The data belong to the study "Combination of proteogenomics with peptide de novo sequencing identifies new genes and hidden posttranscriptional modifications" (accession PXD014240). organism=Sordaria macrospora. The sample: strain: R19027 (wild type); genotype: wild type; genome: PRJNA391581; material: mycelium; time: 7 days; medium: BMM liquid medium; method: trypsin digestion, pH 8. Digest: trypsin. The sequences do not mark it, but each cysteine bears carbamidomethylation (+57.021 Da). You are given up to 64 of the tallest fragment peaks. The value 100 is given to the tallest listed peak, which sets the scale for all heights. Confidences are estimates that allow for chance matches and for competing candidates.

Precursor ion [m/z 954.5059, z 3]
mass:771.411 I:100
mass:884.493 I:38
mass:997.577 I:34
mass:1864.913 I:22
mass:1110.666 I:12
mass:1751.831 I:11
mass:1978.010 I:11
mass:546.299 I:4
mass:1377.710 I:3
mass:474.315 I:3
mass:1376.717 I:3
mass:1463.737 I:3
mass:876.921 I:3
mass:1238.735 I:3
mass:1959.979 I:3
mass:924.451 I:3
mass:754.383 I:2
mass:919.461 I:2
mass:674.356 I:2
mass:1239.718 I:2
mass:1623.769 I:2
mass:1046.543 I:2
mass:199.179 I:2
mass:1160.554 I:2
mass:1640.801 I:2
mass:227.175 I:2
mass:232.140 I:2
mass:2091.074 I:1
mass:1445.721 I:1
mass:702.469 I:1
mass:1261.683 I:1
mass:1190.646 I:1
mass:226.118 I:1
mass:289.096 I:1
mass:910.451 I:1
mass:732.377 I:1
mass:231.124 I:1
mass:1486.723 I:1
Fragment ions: 232.140 = y2, 546.299 = y5, 674.356 = y6, 771.411 = y7, 884.493 = y8, 997.577 = y9, 1110.666 = y10, 1238.735 = y11, 227.175 = b2, 702.469 = b6, 1190.646 = b11, 1261.683 = b12, 1376.717 = b13, 1463.737 = b14, 732.377 = b14++, 1623.769 = b15, 1751.831 = b16, 1864.913 = b17, 1978.010 = b18, 2091.074 = b19, 754.383 = y7-NH3, 474.315 = b4-H2O, 1445.721 = b14-H2O, 924.451 = b17-NH3++, 1959.979 = b18-H2O, 199.179 = a2, 226.118 = int. PQ, 289.096 = int. CQ, 1377.710 = b13 M+1
First choice: ILKHPLASTNDADSCQLIIPQSQVGR, probability 99%
Modified residues: only the fixed ones
Calculated mass: 2860.4865 Da
Precursor mass error: +3.3 ppm
Intensity explained: 94%
Cleavages seen: 14 of 25
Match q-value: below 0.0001
Protein match: Rab GDP dissociation inhibitor (SMACR_01701, A0A8S9A132)
Residues: 323-348
Precursor neutral mass: 2860.496 Da
Cleavage: one end was not made by the enzyme